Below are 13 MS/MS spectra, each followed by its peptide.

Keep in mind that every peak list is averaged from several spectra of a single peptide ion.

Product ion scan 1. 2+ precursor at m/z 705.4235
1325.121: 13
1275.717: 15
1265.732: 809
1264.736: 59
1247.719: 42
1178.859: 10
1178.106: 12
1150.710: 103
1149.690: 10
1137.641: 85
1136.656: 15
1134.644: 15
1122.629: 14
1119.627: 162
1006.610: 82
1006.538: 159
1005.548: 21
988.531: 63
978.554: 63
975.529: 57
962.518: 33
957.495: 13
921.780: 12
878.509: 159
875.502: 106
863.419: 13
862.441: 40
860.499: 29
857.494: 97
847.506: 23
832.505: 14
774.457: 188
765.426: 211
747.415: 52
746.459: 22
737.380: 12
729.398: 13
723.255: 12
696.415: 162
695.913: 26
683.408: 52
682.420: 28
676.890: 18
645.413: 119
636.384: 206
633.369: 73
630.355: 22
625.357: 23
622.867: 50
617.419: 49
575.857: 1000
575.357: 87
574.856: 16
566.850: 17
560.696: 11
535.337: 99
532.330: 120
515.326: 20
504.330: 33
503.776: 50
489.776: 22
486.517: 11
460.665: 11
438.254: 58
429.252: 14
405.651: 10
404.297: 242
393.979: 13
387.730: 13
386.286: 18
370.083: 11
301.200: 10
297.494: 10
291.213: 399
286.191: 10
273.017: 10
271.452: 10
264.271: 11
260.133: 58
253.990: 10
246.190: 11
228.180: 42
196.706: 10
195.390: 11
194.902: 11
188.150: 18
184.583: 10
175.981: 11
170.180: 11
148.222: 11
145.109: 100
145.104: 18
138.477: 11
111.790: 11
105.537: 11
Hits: {"[+144.1021]-DK[+144.1021]LETMLK[+144.1021]": "99%"}
Fragment assignments: cleaved tag = 145.109; b1 = 260.133; y1 = 291.213; y2-H2O = 386.286; b4++ = 387.730; y2 = 404.297; b5-H2O++ = 429.252; b5++ = 438.254; b6++ = 503.776; a2 = 504.330; int(K[+144.1021]LE) = 515.326; b2 = 532.330; y3 = 535.337; y7-H2O++ = 566.850; y7++ = 575.857; a3 = 617.419; y4 = 636.384; b3 = 645.413; precursor-H2O++ = 696.415; a4 = 746.459; y5-H2O = 747.415; y5 = 765.426; b4 = 774.457; a5 = 847.506; b5-H2O = 857.494; y6-H2O = 860.499; b5 = 875.502; y6 = 878.509; a6 = 978.554; b6-H2O = 988.531; b6 = 1006.538; b7 = 1119.627; y7 = 1150.710

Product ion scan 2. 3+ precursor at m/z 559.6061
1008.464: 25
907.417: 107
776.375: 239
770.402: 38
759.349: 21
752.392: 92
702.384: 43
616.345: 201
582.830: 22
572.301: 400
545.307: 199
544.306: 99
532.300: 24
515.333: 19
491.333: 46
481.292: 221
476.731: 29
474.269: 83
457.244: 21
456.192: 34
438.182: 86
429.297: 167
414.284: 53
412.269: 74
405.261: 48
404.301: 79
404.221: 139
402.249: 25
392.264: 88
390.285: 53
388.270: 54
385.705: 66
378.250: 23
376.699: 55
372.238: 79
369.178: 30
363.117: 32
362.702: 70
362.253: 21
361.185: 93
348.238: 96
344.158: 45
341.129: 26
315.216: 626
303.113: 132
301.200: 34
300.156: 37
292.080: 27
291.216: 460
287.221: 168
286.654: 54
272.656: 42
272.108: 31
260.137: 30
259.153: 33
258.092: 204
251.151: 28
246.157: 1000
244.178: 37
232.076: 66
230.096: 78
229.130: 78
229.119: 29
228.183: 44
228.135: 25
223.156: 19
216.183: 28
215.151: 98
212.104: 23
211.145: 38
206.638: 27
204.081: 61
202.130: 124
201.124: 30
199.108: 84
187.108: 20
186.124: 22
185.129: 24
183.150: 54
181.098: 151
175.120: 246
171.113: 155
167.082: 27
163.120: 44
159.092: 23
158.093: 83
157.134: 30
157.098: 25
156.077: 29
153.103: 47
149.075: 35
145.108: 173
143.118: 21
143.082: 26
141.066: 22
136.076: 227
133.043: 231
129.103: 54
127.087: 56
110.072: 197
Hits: {"[+144.1021]-GIPC[+57.0215]PTMC[+57.0215]AALDAR": "99%"}
Fragment assignments: immonium C(cam) = 133.043; int(AA) = 143.082; cleaved tag = 145.108; int(AL-CO) = 157.134; y1-NH3 = 158.093; int(PT-CO) = 171.113; y1 = 175.120; y3++ = 181.098; int(IP-CO) = 183.150; int(AL) = 185.129; int(PT) = 199.108; int(LD-CO) = 201.124; b1 = 202.130; int(C[+57.0215]A-CO) = 204.081; int(IP) = 211.145; int(LD) = 229.119; y2-NH3 = 229.130; int(PC[+57.0215]-CO) = 230.096; int(C[+57.0215]A) = 232.076; y2 = 246.157; int(PC[+57.0215]) = 258.092; a2 = 287.221; int(MC[+57.0215]) = 292.080; int(ALD) = 300.156; int(C[+57.0215]AA) = 303.113; b2 = 315.216; y3-NH3 = 344.158; y3 = 361.185; int(MC[+57.0215]A) = 363.117; b3 = 412.269; int(PC[+57.0215]PT) = 456.192; y4-NH3 = 457.244; y4 = 474.269; a4 = 544.306; y5 = 545.307; b4 = 572.301; y6 = 616.345; b6-H2O = 752.392; y7-NH3 = 759.349; b6 = 770.402; y7 = 776.375; y8 = 907.417; y9 = 1008.464

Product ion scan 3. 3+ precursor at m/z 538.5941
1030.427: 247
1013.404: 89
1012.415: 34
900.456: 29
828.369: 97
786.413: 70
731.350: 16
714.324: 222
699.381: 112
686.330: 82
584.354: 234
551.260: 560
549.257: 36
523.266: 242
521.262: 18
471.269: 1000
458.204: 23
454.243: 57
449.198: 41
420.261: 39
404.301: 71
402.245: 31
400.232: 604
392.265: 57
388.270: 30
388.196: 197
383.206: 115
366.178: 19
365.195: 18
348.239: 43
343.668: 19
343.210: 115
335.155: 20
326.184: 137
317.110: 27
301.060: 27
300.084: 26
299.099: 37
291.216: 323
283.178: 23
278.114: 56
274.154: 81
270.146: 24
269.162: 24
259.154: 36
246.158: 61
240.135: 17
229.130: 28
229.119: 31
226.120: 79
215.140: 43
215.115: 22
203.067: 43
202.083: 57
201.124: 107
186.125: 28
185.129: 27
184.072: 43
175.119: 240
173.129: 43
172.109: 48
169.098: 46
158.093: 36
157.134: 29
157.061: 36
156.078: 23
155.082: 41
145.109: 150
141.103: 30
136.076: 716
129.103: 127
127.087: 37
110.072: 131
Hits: {"[+144.1021]-ENYYNSDIAGPAR": "99%"}
Fragment assignments: int(GP-CO) = 127.087; immonium Y = 136.076; int(PA-CO) = 141.103; cleaved tag = 145.109; int(GP) = 155.082; int(IA-CO) = 157.134; y1-NH3 = 158.093; int(PA) = 169.098; y3++ = 172.109; y1 = 175.119; int(NS-H2O) = 184.072; int(IA) = 185.129; int(DI-CO) = 201.124; int(NS) = 202.083; int(SD) = 203.067; int(AGP) = 226.120; int(DI) = 229.119; y2-NH3 = 229.130; y2 = 246.158; b1 = 274.154; int(NY) = 278.114; int(NSD-H2O) = 299.099; int(NSD) = 317.110; y3-NH3 = 326.184; y3 = 343.210; y4-NH3 = 383.206; b2 = 388.196; y4 = 400.232; y5-NH3 = 454.243; y5 = 471.269; a3 = 523.266; b3 = 551.260; y6 = 584.354; a4 = 686.330; y7 = 699.381; b4 = 714.324; y8 = 786.413; b5 = 828.369; y9 = 900.456; b7-H2O = 1012.415; b7-NH3 = 1013.404; b7 = 1030.427

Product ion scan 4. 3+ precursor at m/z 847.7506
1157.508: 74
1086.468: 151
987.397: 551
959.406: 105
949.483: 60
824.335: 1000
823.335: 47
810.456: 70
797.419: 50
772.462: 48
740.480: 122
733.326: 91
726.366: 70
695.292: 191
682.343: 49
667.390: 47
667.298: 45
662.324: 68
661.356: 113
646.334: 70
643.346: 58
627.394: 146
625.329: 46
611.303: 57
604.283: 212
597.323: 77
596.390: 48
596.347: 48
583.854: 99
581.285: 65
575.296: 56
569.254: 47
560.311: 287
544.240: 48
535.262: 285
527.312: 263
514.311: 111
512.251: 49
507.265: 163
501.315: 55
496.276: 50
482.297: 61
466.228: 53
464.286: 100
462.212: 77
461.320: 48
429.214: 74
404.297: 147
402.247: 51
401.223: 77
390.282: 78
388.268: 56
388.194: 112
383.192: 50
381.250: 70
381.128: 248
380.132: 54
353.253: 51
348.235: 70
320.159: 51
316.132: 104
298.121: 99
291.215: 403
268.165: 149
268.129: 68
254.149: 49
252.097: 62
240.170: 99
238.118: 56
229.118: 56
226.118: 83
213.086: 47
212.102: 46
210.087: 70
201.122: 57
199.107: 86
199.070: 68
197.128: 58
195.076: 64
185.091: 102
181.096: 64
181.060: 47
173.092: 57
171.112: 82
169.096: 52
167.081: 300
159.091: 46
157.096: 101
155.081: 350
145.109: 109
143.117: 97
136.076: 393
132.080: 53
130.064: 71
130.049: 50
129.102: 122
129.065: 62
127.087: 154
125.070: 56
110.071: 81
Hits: {"[+144.1021]-ENFC[+57.0215]EYVAVEDPGIITPSMLL": "90%"}
Fragment assignments: immonium Y = 136.076; cleaved tag = 145.109; int(PGI) = 268.165; int(PSM-H2O) = 298.121; int(PSM) = 316.132; int(PGII) = 381.250; int(DPGI) = 383.192; b2 = 388.194; int(PSML) = 429.214; int(PGIIT) = 482.297; a3 = 507.265; b3 = 535.262; y5 = 560.311; y6-H2O = 643.346; y6 = 661.356; a4 = 667.298; b4 = 695.292; b5 = 824.335; a6 = 959.406; b6 = 987.397; b7 = 1086.468; b8 = 1157.508

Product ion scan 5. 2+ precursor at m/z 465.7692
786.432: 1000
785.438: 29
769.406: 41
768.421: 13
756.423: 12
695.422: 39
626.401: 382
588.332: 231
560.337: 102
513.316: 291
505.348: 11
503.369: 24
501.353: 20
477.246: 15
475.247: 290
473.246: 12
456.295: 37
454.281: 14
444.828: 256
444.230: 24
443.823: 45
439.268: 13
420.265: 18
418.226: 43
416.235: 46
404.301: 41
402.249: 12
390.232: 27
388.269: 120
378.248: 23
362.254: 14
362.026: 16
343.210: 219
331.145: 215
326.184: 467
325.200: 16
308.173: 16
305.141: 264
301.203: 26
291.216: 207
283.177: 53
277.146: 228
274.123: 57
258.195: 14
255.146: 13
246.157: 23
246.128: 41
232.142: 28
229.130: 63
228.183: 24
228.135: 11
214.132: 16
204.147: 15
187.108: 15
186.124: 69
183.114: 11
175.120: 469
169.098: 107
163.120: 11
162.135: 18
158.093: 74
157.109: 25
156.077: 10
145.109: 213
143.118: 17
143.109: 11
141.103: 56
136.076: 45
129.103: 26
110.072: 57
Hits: {"[+144.1021]-C[+57.0215]LGIPAR": "99%"}
Fragment assignments: int(PA-CO) = 141.103; cleaved tag = 145.109; y1-H2O = 157.109; y1-NH3 = 158.093; int(PA) = 169.098; y1 = 175.120; y2-NH3 = 229.130; y2 = 246.157; a1 = 277.146; b1 = 305.141; y3-H2O = 325.200; y3-NH3 = 326.184; y3 = 343.210; a2 = 390.232; b2 = 418.226; y4-NH3 = 439.268; y4 = 456.295; b3 = 475.247; y5 = 513.316; a4 = 560.337; b4 = 588.332; y6 = 626.401; b6 = 756.423

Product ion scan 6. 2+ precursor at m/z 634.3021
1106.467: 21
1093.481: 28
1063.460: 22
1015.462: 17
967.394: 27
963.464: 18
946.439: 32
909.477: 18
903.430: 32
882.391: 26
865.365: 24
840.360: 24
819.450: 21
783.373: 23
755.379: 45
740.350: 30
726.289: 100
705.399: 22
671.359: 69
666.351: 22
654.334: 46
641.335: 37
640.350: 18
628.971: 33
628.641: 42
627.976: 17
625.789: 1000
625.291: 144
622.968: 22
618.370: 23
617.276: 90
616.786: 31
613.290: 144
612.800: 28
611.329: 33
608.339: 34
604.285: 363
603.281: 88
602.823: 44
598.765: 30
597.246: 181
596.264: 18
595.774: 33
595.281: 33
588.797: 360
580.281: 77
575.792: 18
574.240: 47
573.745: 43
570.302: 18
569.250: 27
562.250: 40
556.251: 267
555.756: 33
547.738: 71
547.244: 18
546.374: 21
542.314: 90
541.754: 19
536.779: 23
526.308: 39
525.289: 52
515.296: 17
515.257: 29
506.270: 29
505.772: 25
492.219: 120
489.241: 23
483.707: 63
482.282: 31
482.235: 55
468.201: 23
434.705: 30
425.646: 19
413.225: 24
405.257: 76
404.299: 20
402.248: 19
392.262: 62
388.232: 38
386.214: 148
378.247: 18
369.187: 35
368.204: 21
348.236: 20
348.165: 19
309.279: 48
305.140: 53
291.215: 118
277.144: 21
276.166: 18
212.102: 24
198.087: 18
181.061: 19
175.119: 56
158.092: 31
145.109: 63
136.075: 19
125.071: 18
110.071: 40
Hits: {"[+144.1021]-C[+57.0215]YEERPNR": "99%"}
Fragment assignments: immonium Y = 136.075; cleaved tag = 145.109; y1-NH3 = 158.092; y1 = 175.119; a1 = 277.144; b1 = 305.140; y3-H2O = 368.204; y3-NH3 = 369.187; y3 = 386.214; b2 = 468.201; y7++ = 482.235; y4-NH3 = 525.289; y4 = 542.314; b7++ = 547.244; a3 = 569.250; b3 = 597.246; precursor-H2O++ = 625.291; precursor-NH3++ = 625.789; y5-NH3 = 654.334; y5 = 671.359; b4 = 726.289; y6-NH3 = 783.373; b5-NH3 = 865.365; b5 = 882.391; y7-NH3 = 946.439; y7 = 963.464; b7 = 1093.481

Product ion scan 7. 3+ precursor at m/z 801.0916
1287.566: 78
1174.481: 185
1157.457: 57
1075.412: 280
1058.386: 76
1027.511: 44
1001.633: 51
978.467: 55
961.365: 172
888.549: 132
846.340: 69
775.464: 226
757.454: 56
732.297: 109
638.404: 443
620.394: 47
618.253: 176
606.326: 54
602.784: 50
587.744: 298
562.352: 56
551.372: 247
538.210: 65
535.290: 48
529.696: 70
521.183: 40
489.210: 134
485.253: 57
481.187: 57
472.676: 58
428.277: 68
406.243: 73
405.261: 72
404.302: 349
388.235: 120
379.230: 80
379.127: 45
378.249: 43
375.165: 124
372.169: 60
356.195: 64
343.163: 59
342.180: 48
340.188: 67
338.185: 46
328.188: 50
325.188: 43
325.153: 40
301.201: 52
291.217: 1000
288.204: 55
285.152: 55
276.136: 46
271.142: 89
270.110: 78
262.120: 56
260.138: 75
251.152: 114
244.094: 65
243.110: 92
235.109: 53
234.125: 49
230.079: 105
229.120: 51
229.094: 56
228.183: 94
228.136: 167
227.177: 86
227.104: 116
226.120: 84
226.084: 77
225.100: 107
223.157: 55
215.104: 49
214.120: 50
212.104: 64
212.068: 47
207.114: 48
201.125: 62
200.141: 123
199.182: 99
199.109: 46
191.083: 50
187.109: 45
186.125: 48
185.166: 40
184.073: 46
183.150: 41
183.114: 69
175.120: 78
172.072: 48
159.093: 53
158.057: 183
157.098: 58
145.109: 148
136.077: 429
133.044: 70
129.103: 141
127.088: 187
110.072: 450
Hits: {"[+144.1021]-DDNENNDNVLLILHSFIK[+144.1021]": "99%"}
Fragment assignments: immonium H = 110.072; cleaved tag = 145.109; int(NV-CO) = 186.125; int(LL-CO) = 199.182; int(SF-CO) = 207.114; int(NV) = 214.120; int(LH-CO) = 223.157; int(HS) = 225.100; int(NE-H2O) = 226.084; int(LL) = 227.177; int(NN) = 229.094; int(DN) = 230.079; int(SF) = 235.109; int(NE) = 244.094; int(LH) = 251.152; b1 = 260.138; y1 = 291.217; int(LHS) = 338.185; int(HSF) = 372.169; b2 = 375.165; y5-H2O++ = 379.230; y5++ = 388.235; y2 = 404.302; int(LHSF) = 485.253; b3 = 489.210; y3 = 551.372; b4 = 618.253; y4-H2O = 620.394; y4 = 638.404; b5 = 732.297; y5-H2O = 757.454; y5 = 775.464; b6 = 846.340; y6 = 888.549; b7 = 961.365; y7 = 1001.633; b8-NH3 = 1058.386; b8 = 1075.412; b9-NH3 = 1157.457; b9 = 1174.481; b10 = 1287.566

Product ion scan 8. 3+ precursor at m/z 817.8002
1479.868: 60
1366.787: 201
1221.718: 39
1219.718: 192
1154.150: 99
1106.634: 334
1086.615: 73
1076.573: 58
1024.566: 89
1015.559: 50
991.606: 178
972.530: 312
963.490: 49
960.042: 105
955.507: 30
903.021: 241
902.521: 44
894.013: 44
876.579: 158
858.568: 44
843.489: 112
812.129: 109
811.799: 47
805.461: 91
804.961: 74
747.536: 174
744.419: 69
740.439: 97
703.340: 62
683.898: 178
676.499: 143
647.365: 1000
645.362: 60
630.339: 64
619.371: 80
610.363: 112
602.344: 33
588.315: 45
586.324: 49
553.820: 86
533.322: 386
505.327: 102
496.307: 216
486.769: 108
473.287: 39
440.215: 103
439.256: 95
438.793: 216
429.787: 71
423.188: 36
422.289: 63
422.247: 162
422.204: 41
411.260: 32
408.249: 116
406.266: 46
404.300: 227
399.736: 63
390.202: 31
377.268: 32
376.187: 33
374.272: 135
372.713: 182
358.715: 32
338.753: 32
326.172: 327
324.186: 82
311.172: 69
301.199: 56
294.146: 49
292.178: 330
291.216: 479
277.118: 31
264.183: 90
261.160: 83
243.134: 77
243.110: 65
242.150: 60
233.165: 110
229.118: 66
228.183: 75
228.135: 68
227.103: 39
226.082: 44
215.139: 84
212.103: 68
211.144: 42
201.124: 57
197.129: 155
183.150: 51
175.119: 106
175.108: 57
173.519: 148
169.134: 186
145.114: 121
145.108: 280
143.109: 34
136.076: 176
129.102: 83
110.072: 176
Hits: {"[+144.1021]-FLQNPVEIFIDDEAK[+144.1021]LK[+144.1021]": "99%"}
Fragment assignments: cleaved tag = 145.108; int(PV-CO) = 169.134; int(PV) = 197.129; int(VE-CO) = 201.124; int(NP) = 212.103; int(EI-CO) = 215.139; int(VE) = 229.118; int(IF-CO) = 233.165; int(LQ) = 242.150; int(QN) = 243.110; int(EI) = 243.134; int(IF) = 261.160; a1 = 264.183; y1 = 291.216; b1 = 292.178; int(NPV) = 311.172; int(PVE) = 326.172; y3++ = 338.753; y4++ = 374.272; int(FID) = 376.187; a2 = 377.268; int(EIF) = 390.202; y2 = 404.300; y5-H2O++ = 429.787; y5++ = 438.793; int(PVEI) = 439.256; int(NPVE) = 440.215; int(EAK[+144.1021]) = 473.287; y6++ = 496.307; a3 = 505.327; b3 = 533.322; y7++ = 553.820; int(PVEIF) = 586.324; int(DEAK[+144.1021]) = 588.315; y8++ = 610.363; a4 = 619.371; b4-NH3 = 630.339; b4 = 647.365; y3 = 676.499; y9++ = 683.898; y10++ = 740.439; b5 = 744.419; y4 = 747.536; y11++ = 804.961; y11++ 13C = 805.461; precursor-H2O+++ = 811.799; precursor-NH3+++ = 812.129; b6 = 843.489; y5-H2O = 858.568; y5 = 876.579; y13-H2O++ = 894.013; y13++ = 903.021; b7-NH3 = 955.507; y14++ = 960.042; b7 = 972.530; y6 = 991.606; y7 = 1106.634; y8 = 1219.718; y9 = 1366.787; y10 = 1479.868

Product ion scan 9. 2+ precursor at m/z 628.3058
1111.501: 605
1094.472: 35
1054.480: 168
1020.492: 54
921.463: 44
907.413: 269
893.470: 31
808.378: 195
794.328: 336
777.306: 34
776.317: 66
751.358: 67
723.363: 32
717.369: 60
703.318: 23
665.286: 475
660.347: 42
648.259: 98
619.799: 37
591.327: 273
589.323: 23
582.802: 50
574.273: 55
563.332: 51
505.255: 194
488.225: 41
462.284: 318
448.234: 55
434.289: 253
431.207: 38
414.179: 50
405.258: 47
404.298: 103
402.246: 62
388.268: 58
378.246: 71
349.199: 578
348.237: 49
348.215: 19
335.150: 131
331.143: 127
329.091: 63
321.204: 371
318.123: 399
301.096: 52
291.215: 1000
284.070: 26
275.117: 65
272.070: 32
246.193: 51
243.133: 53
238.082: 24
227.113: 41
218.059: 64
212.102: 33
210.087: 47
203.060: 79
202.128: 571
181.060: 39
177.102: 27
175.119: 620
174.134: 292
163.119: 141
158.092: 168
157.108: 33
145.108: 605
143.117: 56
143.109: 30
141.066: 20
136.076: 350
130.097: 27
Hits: {"[+144.1021]-GFLEC[+57.0215]GIC[+57.0215]R": "99%"}
Fragment assignments: cleaved tag = 145.108; y1-H2O = 157.108; y1-NH3 = 158.092; a1 = 174.134; y1 = 175.119; b1 = 202.128; int(C[+57.0215]G) = 218.059; int(LE) = 243.133; y2-NH3 = 318.123; a2 = 321.204; int(C[+57.0215]GI) = 331.143; y2 = 335.150; b2 = 349.199; y3-NH3 = 431.207; a3 = 434.289; y3 = 448.234; b3 = 462.284; y4-NH3 = 488.225; y4 = 505.255; a4 = 563.332; b4 = 591.327; precursor-NH3++ = 619.799; y5-NH3 = 648.259; y5 = 665.286; a5 = 723.363; b5 = 751.358; y6-H2O = 776.317; y6-NH3 = 777.306; y6 = 794.328; b6 = 808.378; a7 = 893.470; y7 = 907.413; b7 = 921.463; y8 = 1054.480

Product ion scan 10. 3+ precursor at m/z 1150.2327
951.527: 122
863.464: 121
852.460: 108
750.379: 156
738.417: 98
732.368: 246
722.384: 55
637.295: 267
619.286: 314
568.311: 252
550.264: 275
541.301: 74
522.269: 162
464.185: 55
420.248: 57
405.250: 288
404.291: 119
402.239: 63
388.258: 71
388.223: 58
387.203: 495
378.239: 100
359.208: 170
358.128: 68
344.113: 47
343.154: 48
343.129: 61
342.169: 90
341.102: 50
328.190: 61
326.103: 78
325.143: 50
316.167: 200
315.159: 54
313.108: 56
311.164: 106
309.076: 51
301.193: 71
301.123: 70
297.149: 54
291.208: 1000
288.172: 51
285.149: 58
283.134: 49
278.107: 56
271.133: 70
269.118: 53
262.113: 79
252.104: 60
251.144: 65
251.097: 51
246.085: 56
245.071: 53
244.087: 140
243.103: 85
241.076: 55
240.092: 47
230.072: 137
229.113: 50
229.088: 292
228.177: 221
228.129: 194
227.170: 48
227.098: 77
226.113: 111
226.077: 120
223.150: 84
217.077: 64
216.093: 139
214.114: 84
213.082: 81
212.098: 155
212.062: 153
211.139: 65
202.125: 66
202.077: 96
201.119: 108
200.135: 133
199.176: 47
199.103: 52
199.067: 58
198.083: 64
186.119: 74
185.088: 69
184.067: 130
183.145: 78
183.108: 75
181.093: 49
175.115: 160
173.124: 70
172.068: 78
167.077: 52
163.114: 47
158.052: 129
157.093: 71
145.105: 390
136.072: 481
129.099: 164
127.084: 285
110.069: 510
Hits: {"[+144.1021]-GNAYSIIINNENNNMDYYHIVNGIYNK[+144.1021]": "99%"}
Fragment assignments: immonium H = 110.069; immonium Y = 136.072; cleaved tag = 145.105; b1 = 202.125; int(VNG) = 271.133; int(NGI) = 285.149; a2 = 288.172; y1 = 291.208; b2 = 316.167; int(INN) = 342.169; int(NNN) = 343.129; int(NNE) = 358.128; a3 = 359.208; b3 = 387.203; y2-NH3 = 388.223; y2 = 405.250; int(YYH) = 464.185; a4 = 522.269; b4 = 550.264; y3 = 568.311; b5-H2O = 619.286; b5 = 637.295; a6 = 722.384; b6-H2O = 732.368; y5 = 738.417; b6 = 750.379; y6 = 852.460; b7 = 863.464; y7 = 951.527

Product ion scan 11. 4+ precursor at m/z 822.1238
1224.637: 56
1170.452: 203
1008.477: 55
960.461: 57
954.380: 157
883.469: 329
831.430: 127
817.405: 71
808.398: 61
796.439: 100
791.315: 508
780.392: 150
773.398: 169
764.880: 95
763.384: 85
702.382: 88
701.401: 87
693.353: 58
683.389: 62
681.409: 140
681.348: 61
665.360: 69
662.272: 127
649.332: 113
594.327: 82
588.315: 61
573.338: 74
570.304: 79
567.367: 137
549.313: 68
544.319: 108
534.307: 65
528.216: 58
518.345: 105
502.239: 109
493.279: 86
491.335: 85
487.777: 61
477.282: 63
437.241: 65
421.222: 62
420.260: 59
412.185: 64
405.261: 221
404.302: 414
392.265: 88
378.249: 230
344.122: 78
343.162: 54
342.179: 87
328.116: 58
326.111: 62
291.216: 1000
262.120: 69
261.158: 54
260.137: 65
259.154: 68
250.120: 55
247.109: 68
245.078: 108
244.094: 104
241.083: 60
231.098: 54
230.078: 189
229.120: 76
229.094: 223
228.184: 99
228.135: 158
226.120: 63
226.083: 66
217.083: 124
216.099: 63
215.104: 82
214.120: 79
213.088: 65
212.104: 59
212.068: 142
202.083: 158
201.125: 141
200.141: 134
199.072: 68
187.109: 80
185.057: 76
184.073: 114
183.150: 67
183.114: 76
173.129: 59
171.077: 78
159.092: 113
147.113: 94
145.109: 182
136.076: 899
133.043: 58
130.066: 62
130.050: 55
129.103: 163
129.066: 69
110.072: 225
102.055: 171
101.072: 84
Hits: {"[+144.1021]-ENNC[+57.0215]EYTDVDETSNVFNNLSDNYIK[+144.1021]": "99%"}
Fragment assignments: immonium E = 102.055; immonium C(cam) = 133.043; immonium Y = 136.076; cleaved tag = 145.109; y1 = 291.216; int(NNL) = 342.179; y2 = 404.302; b3 = 502.239; y3 = 567.367; b4 = 662.272; y4 = 681.409; b5 = 791.315; y5 = 796.439; y6 = 883.469; b6 = 954.380; b8 = 1170.452; y9 = 1224.637

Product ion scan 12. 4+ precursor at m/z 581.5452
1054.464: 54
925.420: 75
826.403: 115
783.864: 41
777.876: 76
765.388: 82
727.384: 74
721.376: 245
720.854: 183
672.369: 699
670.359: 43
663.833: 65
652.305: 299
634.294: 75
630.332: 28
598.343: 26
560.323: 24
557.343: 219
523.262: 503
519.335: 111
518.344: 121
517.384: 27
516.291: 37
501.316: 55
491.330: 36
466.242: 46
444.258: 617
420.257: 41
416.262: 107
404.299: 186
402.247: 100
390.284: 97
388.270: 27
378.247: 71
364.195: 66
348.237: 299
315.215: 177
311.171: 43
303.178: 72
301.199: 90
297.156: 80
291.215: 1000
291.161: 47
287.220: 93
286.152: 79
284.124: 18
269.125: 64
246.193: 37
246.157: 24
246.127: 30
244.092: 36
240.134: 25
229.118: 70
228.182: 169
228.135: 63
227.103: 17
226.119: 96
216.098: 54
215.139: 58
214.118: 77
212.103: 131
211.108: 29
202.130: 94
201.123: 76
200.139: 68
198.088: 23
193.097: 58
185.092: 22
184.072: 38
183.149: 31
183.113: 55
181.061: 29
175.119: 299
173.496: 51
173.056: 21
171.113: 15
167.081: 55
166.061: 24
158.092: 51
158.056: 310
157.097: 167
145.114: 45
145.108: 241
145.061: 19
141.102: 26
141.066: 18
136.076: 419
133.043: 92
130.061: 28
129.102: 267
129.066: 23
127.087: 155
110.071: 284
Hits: {"[+144.1021]-GLELDPNNK[+144.1021]EC[+57.0215]LEGYQR": "99%"}
Fragment assignments: immonium C(cam) = 133.043; immonium Y = 136.076; cleaved tag = 145.108; y1-NH3 = 158.092; y1 = 175.119; int(LD-CO) = 201.123; b1 = 202.130; int(PN) = 212.103; int(LD) = 229.118; y2-NH3 = 286.152; a2 = 287.220; y2 = 303.178; b2 = 315.215; int(K[+144.1021]E) = 402.247; a3 = 416.262; b3 = 444.258; y3 = 466.242; int(NK[+144.1021]E) = 516.291; y4 = 523.262; b4 = 557.343; int(PNNK[+144.1021]) = 598.343; int(NNK[+144.1021]E) = 630.332; y5-H2O = 634.294; y5 = 652.305; y9++ = 663.833; b5 = 672.369; y10++ = 720.854; int(PNNK[+144.1021]E) = 727.384; y6 = 765.388; y11++ = 777.876; y12++ = 826.403; y7 = 925.420; y8 = 1054.464

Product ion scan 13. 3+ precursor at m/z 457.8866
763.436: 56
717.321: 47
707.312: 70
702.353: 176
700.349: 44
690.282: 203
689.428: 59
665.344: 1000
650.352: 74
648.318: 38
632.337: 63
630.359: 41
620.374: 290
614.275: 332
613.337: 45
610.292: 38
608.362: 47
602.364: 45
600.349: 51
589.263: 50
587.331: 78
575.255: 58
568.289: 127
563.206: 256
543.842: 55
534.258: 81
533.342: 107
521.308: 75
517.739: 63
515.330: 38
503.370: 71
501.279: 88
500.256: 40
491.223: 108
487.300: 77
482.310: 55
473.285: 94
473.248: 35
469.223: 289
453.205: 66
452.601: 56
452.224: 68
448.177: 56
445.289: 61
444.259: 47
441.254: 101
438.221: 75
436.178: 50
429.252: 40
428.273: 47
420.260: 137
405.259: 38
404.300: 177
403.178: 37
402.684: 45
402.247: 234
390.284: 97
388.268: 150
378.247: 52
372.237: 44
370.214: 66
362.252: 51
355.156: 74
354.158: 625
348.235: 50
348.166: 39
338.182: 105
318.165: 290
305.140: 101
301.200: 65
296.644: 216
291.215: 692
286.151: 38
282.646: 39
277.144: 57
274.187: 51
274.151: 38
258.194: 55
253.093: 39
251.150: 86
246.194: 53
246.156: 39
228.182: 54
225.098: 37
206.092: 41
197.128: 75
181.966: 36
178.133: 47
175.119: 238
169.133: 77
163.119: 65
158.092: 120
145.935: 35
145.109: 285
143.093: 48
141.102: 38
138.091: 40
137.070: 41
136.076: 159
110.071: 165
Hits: {"[+144.1021]-C[+57.0215]MRDPVMYR": "99%"}
Fragment assignments: immonium Y = 136.076; cleaved tag = 145.109; y1-NH3 = 158.092; y1 = 175.119; a1 = 277.144; b3++ = 296.644; b1 = 305.140; y2 = 338.182; b4++ = 354.158; b5++ = 402.684; int(MRD) = 403.178; b2 = 436.178; y3 = 469.223; b7++ = 517.739; y8++ = 534.258; y4 = 568.289; b3-NH3 = 575.255; y5-NH3 = 648.318; y5 = 665.344; b4-NH3 = 690.282; b4 = 707.312

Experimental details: Organism: Plasmodium falciparum. Ion dissociation was performed by HCD.